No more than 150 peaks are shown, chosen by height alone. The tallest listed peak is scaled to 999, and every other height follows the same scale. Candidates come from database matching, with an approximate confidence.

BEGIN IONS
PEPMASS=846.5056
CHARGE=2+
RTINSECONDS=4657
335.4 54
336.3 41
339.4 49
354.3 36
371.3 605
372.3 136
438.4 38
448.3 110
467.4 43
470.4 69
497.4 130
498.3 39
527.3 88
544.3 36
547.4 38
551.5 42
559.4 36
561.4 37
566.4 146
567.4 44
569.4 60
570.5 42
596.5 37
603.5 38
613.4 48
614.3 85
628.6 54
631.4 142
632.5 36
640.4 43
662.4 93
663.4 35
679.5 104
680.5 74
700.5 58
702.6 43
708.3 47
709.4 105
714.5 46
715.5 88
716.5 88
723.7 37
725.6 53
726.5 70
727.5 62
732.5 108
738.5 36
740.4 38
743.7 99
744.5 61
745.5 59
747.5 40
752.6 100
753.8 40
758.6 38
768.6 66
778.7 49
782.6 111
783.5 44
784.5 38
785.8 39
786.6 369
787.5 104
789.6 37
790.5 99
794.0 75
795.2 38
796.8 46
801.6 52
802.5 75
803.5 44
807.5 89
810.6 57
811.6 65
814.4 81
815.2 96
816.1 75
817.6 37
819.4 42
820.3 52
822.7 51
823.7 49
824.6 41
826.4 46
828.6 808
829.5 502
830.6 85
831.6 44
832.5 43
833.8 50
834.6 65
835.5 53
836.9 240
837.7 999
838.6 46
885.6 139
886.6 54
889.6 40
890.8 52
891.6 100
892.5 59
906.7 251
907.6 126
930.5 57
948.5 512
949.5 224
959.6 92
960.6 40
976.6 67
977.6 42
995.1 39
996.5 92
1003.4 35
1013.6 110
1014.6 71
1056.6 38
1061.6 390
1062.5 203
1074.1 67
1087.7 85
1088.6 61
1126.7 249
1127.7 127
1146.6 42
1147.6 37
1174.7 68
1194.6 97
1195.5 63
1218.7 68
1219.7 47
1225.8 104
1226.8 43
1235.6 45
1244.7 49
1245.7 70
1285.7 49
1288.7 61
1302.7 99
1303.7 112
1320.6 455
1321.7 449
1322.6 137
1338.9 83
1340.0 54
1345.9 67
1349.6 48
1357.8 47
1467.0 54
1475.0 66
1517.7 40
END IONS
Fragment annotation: 561.4 y5, 786.6 y7, 885.6 y8, 1013.6 y9, 1126.7 y10, 1225.8 y11, 1338.9 y12, 1467.0 y13, 782.6 y14++, 354.3 b3, 467.4 b4, 566.4 b5, 679.5 b6, 807.5 b7, 906.7 b8, 1345.9 b12, 1475.0 b13, 768.6 y7-H2O, 662.4 b6-NH3, 789.6 b7-H2O, 790.5 b7-NH3, 889.6 b8-NH3, 837.7 prec-H2O++, 567.4 b5 isotope, 663.4 b6-NH3 isotope, 787.5 y7 isotope, 886.6 y8 isotope, 907.6 b8 isotope, 1014.6 y9 isotope, 1127.7 y10 isotope, 1226.8 y11 isotope, 1340.0 y12 isotope
What it could be:
* KPQLVIQVPQTIEAK | 99%
PTMs: none
Molecular formula: C77H134N20O22
Share of listed intensity explained: 27%
Bond coverage: 11 of 14
Measured neutral mass: 1690.997 Da

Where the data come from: Organism: Magallana gigas. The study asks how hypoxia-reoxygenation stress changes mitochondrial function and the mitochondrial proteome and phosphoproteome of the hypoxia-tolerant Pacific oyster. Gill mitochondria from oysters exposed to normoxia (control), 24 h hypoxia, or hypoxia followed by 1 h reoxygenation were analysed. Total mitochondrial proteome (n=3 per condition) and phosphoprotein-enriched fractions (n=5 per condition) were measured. The sample: material: gill mitochondria; extract: phosphoprotein-enriched mitochondrial proteins. Digested with trypsin. Fragmentation type: CID. Fragment masses are of low resolution, good to about 0.5 m/z.